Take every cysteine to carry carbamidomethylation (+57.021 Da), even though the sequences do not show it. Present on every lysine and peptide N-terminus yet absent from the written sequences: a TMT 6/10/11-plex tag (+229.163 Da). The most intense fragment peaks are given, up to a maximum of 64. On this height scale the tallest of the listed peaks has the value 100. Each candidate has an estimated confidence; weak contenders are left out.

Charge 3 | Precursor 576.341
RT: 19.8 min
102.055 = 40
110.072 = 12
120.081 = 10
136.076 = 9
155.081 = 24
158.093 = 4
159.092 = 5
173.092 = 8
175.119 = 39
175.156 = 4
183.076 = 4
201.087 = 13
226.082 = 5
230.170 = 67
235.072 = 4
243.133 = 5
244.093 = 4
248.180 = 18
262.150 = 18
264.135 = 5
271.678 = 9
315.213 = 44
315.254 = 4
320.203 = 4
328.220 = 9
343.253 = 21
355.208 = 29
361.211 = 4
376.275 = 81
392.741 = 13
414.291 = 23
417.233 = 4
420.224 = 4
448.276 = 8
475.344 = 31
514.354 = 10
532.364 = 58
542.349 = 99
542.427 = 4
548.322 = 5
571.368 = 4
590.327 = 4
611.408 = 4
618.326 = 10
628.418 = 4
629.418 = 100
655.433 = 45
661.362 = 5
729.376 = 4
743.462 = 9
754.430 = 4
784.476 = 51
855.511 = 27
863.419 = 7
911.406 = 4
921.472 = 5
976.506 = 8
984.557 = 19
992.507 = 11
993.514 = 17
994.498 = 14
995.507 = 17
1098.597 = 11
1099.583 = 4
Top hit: IAQIEAENPGVK (0.99)
Molecular formula: C71[13C]8H133N17[15N]2O23 | Backbone bonds with an ion: 11 of 11 | Measured neutral mass: 1726.001 Da | Residues the ladder does not order: none
Peak assignments: 102.055 -> Imm-E | 155.081 -> PG internal | 173.092 -> EA-CO internal | 183.076 -> EA-H2O internal | 201.087 -> EA internal | 226.082 -> EN-H2O internal | 230.170 -> cleaved tag | 243.133 -> IE internal | 244.093 -> EN internal | 315.213 -> y4^2 | 343.253 -> b1 | 376.275 -> y1 | 414.291 -> b2 | 475.344 -> y2 | 514.354 -> a3 | 532.364 -> y3 | 542.349 -> b3 | 611.408 -> y4-H2O | 629.418 -> y4 | 655.433 -> b4 | 743.462 -> y5 | 784.476 -> b5 | 855.511 -> b6 | 984.557 -> b7 | 1098.597 -> b8

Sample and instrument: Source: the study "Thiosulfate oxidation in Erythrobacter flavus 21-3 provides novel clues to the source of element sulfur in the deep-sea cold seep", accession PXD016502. The origin of the sample is Qipengyuania flava. Recorded for this sample: strain: 21-3; genome: CP032228; material: cells; genotype: wild type; medium: 2216E marine broth in artificial seawater. Protein cleavage by trypsin. Spectra from Q Exactive Plus, fragmentation method HCD.